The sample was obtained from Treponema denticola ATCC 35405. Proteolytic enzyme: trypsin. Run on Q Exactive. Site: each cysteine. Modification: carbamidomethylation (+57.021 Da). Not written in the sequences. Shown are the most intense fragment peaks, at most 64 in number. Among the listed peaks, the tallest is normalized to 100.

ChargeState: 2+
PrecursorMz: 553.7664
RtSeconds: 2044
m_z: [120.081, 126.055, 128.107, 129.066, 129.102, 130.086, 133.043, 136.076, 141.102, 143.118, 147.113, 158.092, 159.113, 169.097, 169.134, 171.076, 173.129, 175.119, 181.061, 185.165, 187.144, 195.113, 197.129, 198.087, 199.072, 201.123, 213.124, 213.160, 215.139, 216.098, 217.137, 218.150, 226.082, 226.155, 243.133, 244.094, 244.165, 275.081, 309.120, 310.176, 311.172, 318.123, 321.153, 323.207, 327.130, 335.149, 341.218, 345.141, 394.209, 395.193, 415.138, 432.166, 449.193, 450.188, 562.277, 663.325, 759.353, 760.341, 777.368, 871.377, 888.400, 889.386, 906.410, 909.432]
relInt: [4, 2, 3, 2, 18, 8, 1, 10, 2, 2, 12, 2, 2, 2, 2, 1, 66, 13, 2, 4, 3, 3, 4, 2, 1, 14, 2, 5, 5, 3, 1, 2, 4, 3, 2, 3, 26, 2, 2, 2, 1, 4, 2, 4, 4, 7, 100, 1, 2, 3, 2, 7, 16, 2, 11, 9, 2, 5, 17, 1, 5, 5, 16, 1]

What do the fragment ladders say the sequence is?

Given a precursor m/z of 553.7664 and a charge of 2+, the neutral mass equals 1105.518 Da.

y ladder, read from the C-terminal end, beginning with water plus a proton (19.018):
y1 175.119: +156.101 = R
y2 335.149: +160.030 = C(+57.02)
y3 449.193: +114.044 = N
y4 562.277: +113.084 = L/I
y5 663.325: +101.048 = T
y6 777.368: +114.043 = N
y7 906.410: +129.042 = E
Last y -> MH+ (whole peptide): 200.12 = a gap that may be L/I + S, or T + V (this step gives no order)

The steps fix [200.12]ENTLNCR, where a mass stands for residues that they leave open. L = Leu or Ile.

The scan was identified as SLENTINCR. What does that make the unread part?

200.12: SL, 200.116 by calculation
Peptide mass: 1105.519 Da (calculated).

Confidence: very strong, 99%
Labelled peaks: {"173.129": "a2+", "777.368": "y6+", "906.410": "y7+", "449.193": "y3+", "201.123": "b2+", "175.119": "y1+", "562.277": "y4+", "663.325": "y5+", "335.149": "y2+", "432.166": "y3-NH3+", "889.386": "y7-NH3+", "760.341": "y6-NH3+", "215.139": "int. TI", "888.400": "y7-H2O+", "197.129": "int. TI-H2O", "318.123": "y2-NH3+", "327.130": "int. ENT-H2O", "226.082": "int. EN-H2O", "187.144": "int. TI-CO", "216.098": "int. NT", "244.094": "int. EN", "759.353": "y6-H2O+", "158.092": "y1-NH3+", "275.081": "int. NC", "198.087": "int. NT-H2O", "243.133": "int. LE", "345.141": "int. ENT", "133.043": "imm C(cam)"}